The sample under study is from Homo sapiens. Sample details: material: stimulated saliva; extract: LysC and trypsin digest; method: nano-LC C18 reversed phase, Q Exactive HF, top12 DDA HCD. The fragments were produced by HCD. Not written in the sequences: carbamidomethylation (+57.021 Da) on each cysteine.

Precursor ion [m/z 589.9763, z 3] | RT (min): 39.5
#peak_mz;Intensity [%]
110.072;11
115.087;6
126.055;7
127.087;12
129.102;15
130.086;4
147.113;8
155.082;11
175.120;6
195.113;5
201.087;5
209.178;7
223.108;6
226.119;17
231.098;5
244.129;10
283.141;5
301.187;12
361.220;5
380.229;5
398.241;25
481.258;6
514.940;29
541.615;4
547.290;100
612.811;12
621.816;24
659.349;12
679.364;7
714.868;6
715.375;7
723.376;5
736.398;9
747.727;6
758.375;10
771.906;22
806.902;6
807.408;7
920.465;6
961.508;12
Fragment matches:
147.113: y(1)+
301.187: y(3)+
398.241: y(4)+
736.398: y(8)+
961.508: y(10)+
481.258: y(10)++
659.349: y(14)++
723.376: y(15)++
771.906: y(16)++
514.940: y(16)+++
547.290: y(17)+++
226.119: b(3)+
807.408: b(9)+
129.102: y(1)-H2O+
130.086: y(1)-NH3+
380.229: y(4)-H2O+
714.868: y(15)-NH3++
283.141: int PQG
715.375: y(15)-NH3++ iso1
Top candidate: GAPPQGGNKPQGPPSPPGK [very high]
Mods: none
Elemental formula: C77H122N24O24
Mass error: +0.4 ppm
Share of listed intensity explained: 64%
Protein's organism: Homo sapiens
Neutral mass: 1766.907 Da
Residues the ladder does not order: G1-A2, G6-K9, P10-Q11, G12-S15, P17-G18